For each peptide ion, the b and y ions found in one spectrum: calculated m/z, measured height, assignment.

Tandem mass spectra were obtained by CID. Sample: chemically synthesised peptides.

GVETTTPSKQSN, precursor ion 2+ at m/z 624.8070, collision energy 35
220.093 60 y2
286.140 20 b3
348.151 50 y3
387.187 50 b4
476.246 40 y4
488.235 80 b5
515.264 50 b10++
546.762 130 y10++
558.780 260 b11++
563.278 30 y5
589.283 380 b6
660.331 999 y6
761.379 320 y7
773.368 30 b8
862.427 80 y8
901.463 70 b9
963.474 90 y9
1029.521 220 b10
1092.517 20 y10
1116.553 170 b11

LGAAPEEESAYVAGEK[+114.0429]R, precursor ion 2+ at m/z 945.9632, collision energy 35
313.187 20 b4
417.257 110 y2
539.282 10 b6
546.299 40 y3
603.321 320 y4
668.325 20 b7
674.358 470 y5
676.826 20 y11++
773.426 270 y6
789.873 999 y13++
797.368 50 b8
825.392 200 y14++
860.910 70 y15++
884.400 20 b9
889.421 120 y16++
936.490 220 y7
955.437 10 b10
1007.527 130 y8
1094.559 210 y9
1118.500 60 b11
1217.568 100 b12
1223.601 110 y10
1288.606 70 b13
1352.644 70 y11
1474.670 20 b15
1481.687 30 y12
1578.739 270 y13
1716.807 30 b16

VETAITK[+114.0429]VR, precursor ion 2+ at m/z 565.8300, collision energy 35
175.119 50 y1
229.118 180 b2
274.187 180 y2
330.166 120 b3
365.732 70 y5++
401.203 120 b4
451.775 500 y7++
478.774 10 b8++
514.287 230 b5
516.325 350 y3
615.335 60 b6
617.373 999 y4
730.457 470 y5
801.494 230 y6
857.473 130 b7
902.542 440 y7
956.541 100 b8

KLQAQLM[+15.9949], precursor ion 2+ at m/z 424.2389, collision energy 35
166.053 260 y1
242.186 120 b2
279.137 999 y2
341.716 10 b6++
370.245 549 b3
407.196 210 y3
441.282 150 b4
478.233 629 y4
569.341 849 b5
606.292 170 y5
682.425 470 b6
719.376 10 y6

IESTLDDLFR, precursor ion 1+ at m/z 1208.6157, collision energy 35
435.271 460 y3
550.298 619 y4
659.325 20 b6
665.325 30 y5
774.352 30 b7
778.409 50 y6
879.457 50 y7
887.436 20 b8
966.489 999 y8
1034.504 10 b9
1095.532 20 y9